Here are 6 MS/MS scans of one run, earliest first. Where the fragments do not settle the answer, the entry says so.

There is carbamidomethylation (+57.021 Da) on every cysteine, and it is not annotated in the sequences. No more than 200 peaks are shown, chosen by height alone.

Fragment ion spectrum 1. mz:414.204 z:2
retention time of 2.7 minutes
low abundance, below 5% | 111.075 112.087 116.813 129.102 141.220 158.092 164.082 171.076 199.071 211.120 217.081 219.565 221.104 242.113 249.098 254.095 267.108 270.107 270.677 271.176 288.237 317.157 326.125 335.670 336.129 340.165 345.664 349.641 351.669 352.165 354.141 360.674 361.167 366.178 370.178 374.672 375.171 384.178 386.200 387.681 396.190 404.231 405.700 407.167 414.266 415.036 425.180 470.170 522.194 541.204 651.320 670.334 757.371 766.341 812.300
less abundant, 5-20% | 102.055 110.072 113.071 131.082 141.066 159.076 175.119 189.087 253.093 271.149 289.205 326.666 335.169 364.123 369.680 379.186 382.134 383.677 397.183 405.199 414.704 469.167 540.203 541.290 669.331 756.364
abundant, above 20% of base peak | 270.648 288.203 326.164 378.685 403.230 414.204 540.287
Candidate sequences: {"ASEHDIR": "almost certain, 99%"}
Formula: C33H54N12O13 | Calculated monoisotopic mass: 826.3933 Da | Bonds covered: 6 of 6 | Order not fixed by the main ion series: none
Fragment annotation:
m/z 102.06: imm E
m/z 110.07: imm H
m/z 111.08: imm H isotope
m/z 112.09: imm R-NH3
m/z 131.08: a2
m/z 141.07: b2-H2O
m/z 158.09: y1-NH3
m/z 159.08: b2
m/z 175.12: y1
m/z 189.09: internal-SE-CO
m/z 199.07: internal-SE-H2O
m/z 217.08: internal-SE
m/z 249.10: internal-EH-H2O
m/z 253.09: internal-HD
m/z 254.10: internal-HD isotope
m/z 267.11: internal-EH
m/z 270.11: b3-H2O
m/z 270.65: y4^2
m/z 271.15: y4^2 isotope
m/z 271.18: y2-NH3
m/z 288.20: y2
m/z 289.21: y2 isotope
m/z 326.16: y5-H2O^2
m/z 326.67: y5-H2O^2 isotope
m/z 335.17: y5^2
m/z 335.67: y5^2 isotope
m/z 336.13: internal-SEH-H2O
m/z 354.14: internal-SEH
m/z 364.12: internal-EHD-H2O
m/z 366.18: internal-HDI
m/z 369.68: y6-H2O^2
m/z 370.18: y6-H2O^2 isotope
m/z 378.69: y6^2
m/z 379.19: y6^2 isotope
m/z 382.13: internal-EHD
m/z 386.20: y3-NH3
m/z 397.18: a4
m/z 403.23: y3
m/z 404.23: y3 isotope
m/z 405.20: p-H2O^2
m/z 405.70: p-H2O^2 isotope
m/z 407.17: b4-H2O
m/z 414.20: p^2
m/z 414.70: p^2 isotope
m/z 425.18: b4
m/z 469.17: internal-SEHD
m/z 470.17: internal-SEHD isotope
m/z 522.19: b5-H2O
m/z 540.20: b5
m/z 540.29: y4
m/z 541.20: b5 isotope
m/z 541.29: y4 isotope
m/z 651.32: y5-H2O
m/z 669.33: y5
m/z 670.33: y5 isotope
m/z 756.36: y6
m/z 757.37: y6 isotope

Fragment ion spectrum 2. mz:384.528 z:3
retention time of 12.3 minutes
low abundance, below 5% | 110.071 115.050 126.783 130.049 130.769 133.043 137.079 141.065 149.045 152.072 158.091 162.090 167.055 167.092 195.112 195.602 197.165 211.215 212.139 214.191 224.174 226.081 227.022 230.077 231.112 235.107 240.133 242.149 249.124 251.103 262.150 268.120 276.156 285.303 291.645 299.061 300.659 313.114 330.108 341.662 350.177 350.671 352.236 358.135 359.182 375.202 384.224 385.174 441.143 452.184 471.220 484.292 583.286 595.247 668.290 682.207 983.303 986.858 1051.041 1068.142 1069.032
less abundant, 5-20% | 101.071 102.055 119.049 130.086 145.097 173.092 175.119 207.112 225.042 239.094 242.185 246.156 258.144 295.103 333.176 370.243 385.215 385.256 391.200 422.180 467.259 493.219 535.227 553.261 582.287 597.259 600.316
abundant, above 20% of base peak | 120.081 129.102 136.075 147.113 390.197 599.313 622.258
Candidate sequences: {"KLQNDYGGEK": "almost certain, 99%"}
Formula: C49H78N14O18 | Calculated monoisotopic mass: 1150.5619 Da | Bonds covered: 8 of 9 | Order not fixed by the main ion series: K1-L2
Fragment annotation:
m/z 101.07: imm Q
m/z 102.06: imm E
m/z 115.05: internal-GG
m/z 129.10: y1-H2O
m/z 130.09: y1-NH3
m/z 136.08: imm Y
m/z 137.08: imm Y isotope
m/z 147.11: y1
m/z 167.09: y3^2
m/z 195.60: y4^2
m/z 214.19: a2
m/z 224.17: b2-H2O
m/z 230.08: internal-ND
m/z 242.15: internal-LQ
m/z 242.19: b2
m/z 258.14: y2-H2O
m/z 276.16: y2
m/z 291.65: b5-NH3^2
m/z 333.18: y3
m/z 352.24: b3-H2O
m/z 358.14: internal-QND
m/z 370.24: b3
m/z 390.20: y4
m/z 391.20: y4 isotope
m/z 467.26: b4-NH3
m/z 471.22: internal-LQND
m/z 484.29: b4
m/z 553.26: y5
m/z 582.29: b5-NH3
m/z 583.29: b5-NH3 isotope
m/z 599.31: b5
m/z 600.32: b5 isotope
m/z 668.29: y6

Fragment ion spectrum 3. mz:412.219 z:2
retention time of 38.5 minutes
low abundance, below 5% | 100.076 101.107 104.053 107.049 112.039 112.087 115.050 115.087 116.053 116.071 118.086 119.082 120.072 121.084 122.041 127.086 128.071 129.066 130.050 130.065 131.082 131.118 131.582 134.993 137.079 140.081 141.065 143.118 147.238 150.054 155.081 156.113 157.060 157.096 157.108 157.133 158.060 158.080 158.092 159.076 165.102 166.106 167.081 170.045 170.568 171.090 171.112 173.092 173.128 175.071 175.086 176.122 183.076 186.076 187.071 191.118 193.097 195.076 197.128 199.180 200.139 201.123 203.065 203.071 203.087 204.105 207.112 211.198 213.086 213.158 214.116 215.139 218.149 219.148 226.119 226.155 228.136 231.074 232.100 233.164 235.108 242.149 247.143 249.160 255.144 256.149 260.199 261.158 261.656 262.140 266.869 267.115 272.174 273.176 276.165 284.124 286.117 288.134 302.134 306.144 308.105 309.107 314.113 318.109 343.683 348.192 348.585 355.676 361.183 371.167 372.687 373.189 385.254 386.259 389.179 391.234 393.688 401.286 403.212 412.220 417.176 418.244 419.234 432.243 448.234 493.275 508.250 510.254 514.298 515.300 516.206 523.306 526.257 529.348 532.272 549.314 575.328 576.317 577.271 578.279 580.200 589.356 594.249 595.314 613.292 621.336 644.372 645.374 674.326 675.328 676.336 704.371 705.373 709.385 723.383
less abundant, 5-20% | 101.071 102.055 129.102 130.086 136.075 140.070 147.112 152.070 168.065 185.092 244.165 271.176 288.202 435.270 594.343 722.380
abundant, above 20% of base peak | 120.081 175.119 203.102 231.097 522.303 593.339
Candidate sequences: {"TEASFLR": "almost certain, 99%"}
Formula: C36H58N10O12 | Calculated monoisotopic mass: 822.4236 Da | Bonds covered: 6 of 6 | Order not fixed by the main ion series: none
Fragment annotation:
m/z 102.06: imm E
m/z 112.09: imm R-NH3
m/z 120.08: imm F
m/z 121.08: imm F isotope
m/z 131.08: internal-AS-CO
m/z 141.07: internal-AS-H2O
m/z 157.11: y1-H2O
m/z 158.09: y1-NH3
m/z 159.08: internal-AS
m/z 175.12: y1
m/z 176.12: y1 isotope
m/z 203.10: a2
m/z 204.11: a2 isotope
m/z 207.11: internal-SF-CO
m/z 213.09: b2-H2O
m/z 231.10: b2
m/z 232.10: b2 isotope
m/z 233.16: internal-FL-CO
m/z 235.11: internal-SF
m/z 261.16: internal-FL
m/z 261.66: y4^2
m/z 271.18: y2-NH3
m/z 284.12: b3-H2O
m/z 288.13: internal-ASF-H2O
m/z 288.20: y2
m/z 302.13: b3
m/z 306.14: internal-ASF
m/z 348.19: internal-SFL
m/z 403.21: p-H2O^2
m/z 412.22: p^2
m/z 418.24: y3-NH3
m/z 435.27: y3
m/z 522.30: y4
m/z 523.31: y4 isotope
m/z 575.33: y5-H2O
m/z 576.32: y5-NH3
m/z 593.34: y5
m/z 594.34: y5 isotope
m/z 704.37: y6-H2O
m/z 705.37: y6-H2O isotope
m/z 722.38: y6
m/z 723.38: y6 isotope

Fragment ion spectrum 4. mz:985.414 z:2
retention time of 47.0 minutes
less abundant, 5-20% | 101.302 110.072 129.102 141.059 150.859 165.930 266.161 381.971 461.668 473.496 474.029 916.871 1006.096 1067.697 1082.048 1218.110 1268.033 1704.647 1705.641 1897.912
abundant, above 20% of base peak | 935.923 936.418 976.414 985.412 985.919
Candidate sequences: {"HKMEDEEVDNEEYFR": "about even, 60%"}
Fragment annotation:
m/z 110.07: imm H
m/z 266.16: b2
m/z 916.87: y14^2
m/z 976.41: p-H2O^2
m/z 985.41: p^2
m/z 985.92: p^2 isotope
m/z 1704.65: y13
m/z 1705.64: y13 isotope

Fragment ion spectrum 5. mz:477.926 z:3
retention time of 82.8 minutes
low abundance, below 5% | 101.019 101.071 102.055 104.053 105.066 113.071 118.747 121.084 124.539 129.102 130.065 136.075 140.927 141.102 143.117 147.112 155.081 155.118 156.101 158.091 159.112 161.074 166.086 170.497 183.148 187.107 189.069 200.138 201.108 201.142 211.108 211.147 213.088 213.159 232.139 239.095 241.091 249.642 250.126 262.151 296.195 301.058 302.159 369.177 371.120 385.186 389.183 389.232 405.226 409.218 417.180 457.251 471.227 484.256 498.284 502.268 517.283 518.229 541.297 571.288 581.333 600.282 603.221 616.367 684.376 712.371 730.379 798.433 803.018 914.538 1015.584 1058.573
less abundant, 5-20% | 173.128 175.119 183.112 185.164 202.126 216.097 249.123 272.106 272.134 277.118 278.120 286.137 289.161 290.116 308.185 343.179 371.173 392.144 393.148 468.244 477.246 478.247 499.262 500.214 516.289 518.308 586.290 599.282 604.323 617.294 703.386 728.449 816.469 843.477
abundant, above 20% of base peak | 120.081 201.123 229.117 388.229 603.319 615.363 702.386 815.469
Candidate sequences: {"DLGMTVLVSQVNR": "almost certain, 99%"}
Formula: C60H106N18O20S | Calculated monoisotopic mass: 1430.7551 Da | Bonds covered: 11 of 12 | Order not fixed by the main ion series: D1-L2
Fragment annotation:
m/z 101.07: imm Q
m/z 104.05: imm M
m/z 158.09: y1-NH3
m/z 159.11: internal-VS-CO
m/z 161.07: internal-GM-CO
m/z 175.12: y1
m/z 185.16: internal-VL-CO
m/z 187.11: internal-VS
m/z 189.07: internal-GM
m/z 201.12: a2
m/z 202.13: a2 isotope
m/z 211.11: b2-H2O
m/z 213.16: internal-VL
m/z 216.10: internal-SQ
m/z 229.12: b2
m/z 272.11: internal-GMT-H2O
m/z 272.13: y2-NH3
m/z 286.14: b3
m/z 289.16: y2
m/z 290.12: internal-GMT
m/z 302.16: y5^2
m/z 343.18: y6-NH3^2
m/z 388.23: y3
m/z 389.18: a4
m/z 389.23: y3 isotope
m/z 417.18: b4
m/z 499.26: y4-NH3
m/z 500.21: b5-H2O
m/z 516.29: y4
m/z 518.23: b5
m/z 586.29: y5-NH3
m/z 599.28: b6-H2O
m/z 600.28: b6-H2O isotope
m/z 603.32: y5
m/z 604.32: y5 isotope
m/z 617.29: b6
m/z 684.38: y6-H2O
m/z 702.39: y6
m/z 703.39: y6 isotope
m/z 712.37: b7-H2O
m/z 730.38: b7
m/z 815.47: y7
m/z 816.47: y7 isotope
m/z 914.54: y8
m/z 1015.58: y9
Probable co-eluting peptide: LDLPLMVR/2 at m/z 478.78, with y3 405.23, y4 518.31, y5 615.36, y6 728.45, y7 843.48

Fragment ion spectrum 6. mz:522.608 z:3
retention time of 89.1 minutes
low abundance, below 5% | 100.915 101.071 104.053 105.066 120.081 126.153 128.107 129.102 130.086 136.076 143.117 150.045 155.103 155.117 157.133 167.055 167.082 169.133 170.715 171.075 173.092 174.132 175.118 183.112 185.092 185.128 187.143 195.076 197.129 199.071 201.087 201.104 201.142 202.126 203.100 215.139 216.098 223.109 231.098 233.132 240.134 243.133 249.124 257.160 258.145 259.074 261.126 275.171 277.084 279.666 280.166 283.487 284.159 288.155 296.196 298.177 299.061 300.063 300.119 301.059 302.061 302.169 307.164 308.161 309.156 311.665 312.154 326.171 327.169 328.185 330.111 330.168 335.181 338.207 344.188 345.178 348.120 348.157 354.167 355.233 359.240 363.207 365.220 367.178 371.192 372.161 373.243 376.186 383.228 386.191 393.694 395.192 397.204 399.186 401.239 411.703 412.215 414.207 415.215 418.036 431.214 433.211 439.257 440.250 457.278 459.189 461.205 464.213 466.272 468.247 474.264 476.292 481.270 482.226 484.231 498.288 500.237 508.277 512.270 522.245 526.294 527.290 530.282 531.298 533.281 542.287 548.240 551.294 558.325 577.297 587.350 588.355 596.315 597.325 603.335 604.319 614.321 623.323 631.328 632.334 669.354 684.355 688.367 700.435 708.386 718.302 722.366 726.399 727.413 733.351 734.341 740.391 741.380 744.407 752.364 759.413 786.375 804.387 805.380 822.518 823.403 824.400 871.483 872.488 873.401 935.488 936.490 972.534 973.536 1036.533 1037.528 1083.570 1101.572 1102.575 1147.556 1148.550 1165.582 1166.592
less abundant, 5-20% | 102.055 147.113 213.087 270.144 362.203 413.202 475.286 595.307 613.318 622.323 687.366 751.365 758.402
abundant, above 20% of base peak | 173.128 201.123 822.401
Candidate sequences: {"SLSIETLAEM(+15.99)LSQK": "almost certain, 99%"}
Formula: C66H116N16O25S | Calculated monoisotopic mass: 1564.8018 Da | Bonds covered: 12 of 13 | Order not fixed by the main ion series: S1-L2
Fragment annotation:
m/z 101.07: imm Q
m/z 102.06: imm E
m/z 104.05: imm M
m/z 129.10: y1-H2O
m/z 130.09: y1-NH3
m/z 147.11: y1
m/z 157.13: internal-LA-CO
m/z 173.09: y3-NH3^2
m/z 173.13: a2
m/z 174.13: a2 isotope
m/z 183.11: b2-H2O
m/z 185.13: internal-LA
m/z 187.14: internal-TL-CO
m/z 197.13: internal-TL-H2O
m/z 201.09: internal-AE
m/z 201.12: b2
m/z 202.13: b2 isotope
m/z 203.10: internal-ET-CO
m/z 213.09: internal-ET-H2O
m/z 215.14: internal-TL
m/z 216.10: internal-SQ
m/z 231.10: internal-ET
m/z 233.13: internal-M(+15.99)L-CO
m/z 243.13: internal-IE
m/z 257.16: y2-H2O
m/z 258.15: y2-NH3
m/z 259.07: internal-EM(+15.99)-H2O
m/z 261.13: internal-M(+15.99)L
m/z 270.14: b3-H2O
m/z 275.17: y2
m/z 277.08: internal-EM(+15.99)
m/z 279.67: y5-CH4SO^2
m/z 288.16: b3
m/z 311.67: y5^2
m/z 312.15: internal-SIE-H2O
m/z 330.11: internal-AEM(+15.99)-H2O
m/z 330.17: internal-SIE
m/z 344.19: y6-CH4SO^2
m/z 345.18: y3-NH3
m/z 348.12: internal-AEM(+15.99)
m/z 348.16: internal-M(+15.99)LS
m/z 362.20: y3
m/z 363.21: y3 isotope
m/z 367.18: y6-H2O^2
m/z 373.24: a4
m/z 376.19: y6^2
m/z 383.23: b4-H2O
m/z 401.24: b4
m/z 411.70: y7^2
m/z 415.22: internal-ETLA
m/z 431.21: internal-SIET
m/z 457.28: y4-H2O
m/z 461.21: internal-LAEM(+15.99)
m/z 468.25: y8^2
m/z 475.29: y4
m/z 476.29: y4 isotope
m/z 512.27: b5-H2O
m/z 530.28: b5
m/z 558.33: y5-CH4SO
m/z 603.34: a6
m/z 613.32: b6-H2O
m/z 614.32: b6-H2O isotope
m/z 622.32: y5
m/z 623.32: y5 isotope
m/z 631.33: b6
m/z 632.33: b6 isotope
m/z 687.37: y6-CH4SO
m/z 688.37: y6-CH4SO isotope
m/z 726.40: b7-H2O
m/z 733.35: y6-H2O
m/z 734.34: y6-NH3
m/z 744.41: b7
m/z 751.37: y6
m/z 752.36: y6 isotope
m/z 758.40: y7-CH4SO
m/z 804.39: y7-H2O
m/z 805.38: y7-NH3
m/z 822.40: y7
m/z 823.40: y7 isotope
m/z 824.40: y7 2nd isotope
m/z 871.48: y8-CH4SO
m/z 872.49: y8-CH4SO isotope
m/z 935.49: y8
m/z 936.49: y8 isotope
m/z 972.53: y9-CH4SO
m/z 973.54: y9-CH4SO isotope
m/z 1036.53: y9
m/z 1037.53: y9 isotope
m/z 1101.57: y10-CH4SO
m/z 1102.58: y10-CH4SO isotope
m/z 1147.56: y10-H2O
m/z 1148.55: y10-H2O isotope
m/z 1165.58: y10
m/z 1166.59: y10 isotope

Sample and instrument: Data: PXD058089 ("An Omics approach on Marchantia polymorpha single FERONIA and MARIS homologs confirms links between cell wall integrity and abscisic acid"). Material from Marchantia polymorpha was analysed. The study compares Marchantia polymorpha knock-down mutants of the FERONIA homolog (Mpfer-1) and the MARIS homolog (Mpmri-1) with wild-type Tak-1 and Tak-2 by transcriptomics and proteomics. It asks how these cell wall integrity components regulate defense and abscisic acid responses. The sample: run type: fraction series; material: thallus with rhizoids; pooled conditions: Tak-1, Tak-2, Mpfer-1, Mpmri-1; extract: strong cation exchange fractionation; fraction: SCX fraction 7. The peptides come from proteins digested with trypsin. The mass spectrometer used was Q Exactive Plus, with HCD as the fragmentation method.